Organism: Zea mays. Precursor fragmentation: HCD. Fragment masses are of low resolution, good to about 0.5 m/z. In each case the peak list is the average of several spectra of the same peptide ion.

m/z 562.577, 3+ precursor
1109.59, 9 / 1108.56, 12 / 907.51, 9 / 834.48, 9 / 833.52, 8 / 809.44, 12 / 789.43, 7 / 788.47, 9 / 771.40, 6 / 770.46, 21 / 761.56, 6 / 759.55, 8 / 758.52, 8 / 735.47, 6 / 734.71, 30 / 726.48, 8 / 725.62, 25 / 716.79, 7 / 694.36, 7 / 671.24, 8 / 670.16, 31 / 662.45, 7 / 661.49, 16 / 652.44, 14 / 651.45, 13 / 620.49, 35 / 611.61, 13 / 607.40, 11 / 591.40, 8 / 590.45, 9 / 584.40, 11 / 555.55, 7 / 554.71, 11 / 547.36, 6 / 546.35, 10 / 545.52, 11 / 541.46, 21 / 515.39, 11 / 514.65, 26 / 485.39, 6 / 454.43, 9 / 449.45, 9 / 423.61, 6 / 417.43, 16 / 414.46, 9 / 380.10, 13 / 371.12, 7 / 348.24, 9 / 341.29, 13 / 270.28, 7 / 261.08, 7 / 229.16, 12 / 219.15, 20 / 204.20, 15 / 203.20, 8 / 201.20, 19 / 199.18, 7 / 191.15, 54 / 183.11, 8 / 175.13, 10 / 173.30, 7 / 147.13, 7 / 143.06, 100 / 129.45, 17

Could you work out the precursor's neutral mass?
1684.709 Da, i.e. (m/z − 1.00728) × 3.

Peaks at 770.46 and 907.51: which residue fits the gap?
Taking the difference yields 137.05, in agreement with histidine (H), residue mass 137.06.

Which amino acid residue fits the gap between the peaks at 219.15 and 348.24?
The residue mass of glutamate (E) is 129.04, which matches the gap of 129.09.

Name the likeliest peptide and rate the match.
SMEVMSNHWNEHGK (99%)

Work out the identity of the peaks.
{"y1": 147.13, "y2": 204.20, "y3": 341.29, "y5": 584.40, "y6": 770.46, "y7": 907.51, "y7++": 454.43, "y9": 1108.56, "y9++": 554.71, "y10++": 620.49, "y11++": 670.16, "y12++": 734.71, "b2": 219.15, "b3": 348.24, "b2-H2O": 201.20, "b13-H2O++": 761.56, "a2": 191.15, "y6 13C": 771.40, "y9 13C": 1109.59}

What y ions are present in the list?
y1, y2, y3, y5, y6, y7, y9, y10, y11 and y12.

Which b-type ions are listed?
b2 and b3.